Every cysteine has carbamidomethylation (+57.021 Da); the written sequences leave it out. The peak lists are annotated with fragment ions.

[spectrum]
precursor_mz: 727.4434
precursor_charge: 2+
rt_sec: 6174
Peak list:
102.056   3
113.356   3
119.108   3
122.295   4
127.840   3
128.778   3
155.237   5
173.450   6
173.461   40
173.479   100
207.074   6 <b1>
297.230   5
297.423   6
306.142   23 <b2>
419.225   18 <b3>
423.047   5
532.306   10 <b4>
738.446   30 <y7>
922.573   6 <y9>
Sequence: (carb)-YVILAIPPGLNLK
Est. probability: 40%
Neutral mass: 1452.872 Da

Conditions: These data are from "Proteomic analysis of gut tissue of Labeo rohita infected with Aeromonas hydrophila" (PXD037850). In terms of species, the sample is from Labeo rohita. Experimental condition: material: intestine tissue; treatment: vehicle (PBS injection); time: 48 hours post infection. The protease here was trypsin. The instrument was Orbitrap Fusion, and the fragmentation method was HCD.